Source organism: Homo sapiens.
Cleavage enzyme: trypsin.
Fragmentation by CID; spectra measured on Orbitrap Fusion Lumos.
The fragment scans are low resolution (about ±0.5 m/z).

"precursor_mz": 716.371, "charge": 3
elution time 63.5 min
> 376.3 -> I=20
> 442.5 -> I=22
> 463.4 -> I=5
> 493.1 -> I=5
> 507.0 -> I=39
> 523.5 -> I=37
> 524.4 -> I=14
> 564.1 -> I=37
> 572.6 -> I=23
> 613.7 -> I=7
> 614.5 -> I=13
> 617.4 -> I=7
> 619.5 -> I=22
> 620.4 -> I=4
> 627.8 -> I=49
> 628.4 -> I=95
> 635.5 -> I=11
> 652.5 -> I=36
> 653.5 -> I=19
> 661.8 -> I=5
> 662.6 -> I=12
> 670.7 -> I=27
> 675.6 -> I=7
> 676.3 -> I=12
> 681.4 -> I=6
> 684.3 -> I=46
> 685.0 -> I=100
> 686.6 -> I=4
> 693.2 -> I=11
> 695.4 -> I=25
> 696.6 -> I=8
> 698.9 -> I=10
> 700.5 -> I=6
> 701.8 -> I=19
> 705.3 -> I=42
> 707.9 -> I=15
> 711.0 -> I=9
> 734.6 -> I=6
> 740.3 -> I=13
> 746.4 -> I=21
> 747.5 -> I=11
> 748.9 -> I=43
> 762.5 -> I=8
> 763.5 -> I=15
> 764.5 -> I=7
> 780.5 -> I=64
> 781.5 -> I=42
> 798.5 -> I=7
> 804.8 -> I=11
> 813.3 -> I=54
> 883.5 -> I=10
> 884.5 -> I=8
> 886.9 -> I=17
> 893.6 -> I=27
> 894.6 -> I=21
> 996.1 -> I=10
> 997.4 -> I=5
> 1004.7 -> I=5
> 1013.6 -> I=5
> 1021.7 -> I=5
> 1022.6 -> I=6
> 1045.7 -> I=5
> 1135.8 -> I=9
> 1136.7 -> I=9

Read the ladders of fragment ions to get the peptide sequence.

Charge 3+ and m/z 716.371 put the neutral mass of the precursor at 2146.091 Da.

y fragments, read from the C-terminus, starting with one water and one proton (19.018):
y1 376.3: +357.3 = K(+229.16)
y2 523.5: +147.2 = F
y3 652.5: +129.0 = E
y4 780.5: +128.0 = Q
y5 893.6: +113.1 = L/I
y6 1021.7: +128.1 = Q
y7 1135.8: +114.1 = N
How far from the last y ion to MH+? 1011.3 = residues not identified by this step

b ions: N-terminus first, starting mass one proton (1.007):
b? 617.4: +616.4 = residues not identified by this step
b? 746.4: +129.0 = E
b? 883.5: +137.1 = H

b 883.5 plus y 1135.8 differs from the neutral mass plus two protons by 128.8 = E

Combined: (616.4 Da)EHENQLQEFK[+229.1629]. These steps give only the mass of each gap. Mass does not tell L from I, so L stands for either.

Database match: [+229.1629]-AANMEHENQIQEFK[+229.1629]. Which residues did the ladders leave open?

616.4 Da is [+229.1629]-AANM, whose residues add up to 616.321.
The whole peptide comes to 2146.088 Da, against 2146.091 measured.

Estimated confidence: 0.99
Peak annotations:
  780.5 y4+
  813.3 b12++
  627.8 b9++
  684.3 b10++
  748.9 b11++
  781.5 y4+ isotope
  507.0 b7++
  523.5 y2+
  564.1 b8++
  652.5 y3+
  893.6 y5+
  442.5 b6++
  746.4 b5+
  376.3 y1+
  701.8 y9++
  653.5 y3+ isotope
  886.9 b13++
  763.5 y4-NH3+
  524.4 y2+ isotope
  747.5 b5+ isotope
  883.5 b6+
  1135.8 y7+
  762.5 y4-H2O+
  617.4 b4+
  764.5 y4-NH3+ isotope
  1021.7 y6+
  1004.7 y6-NH3+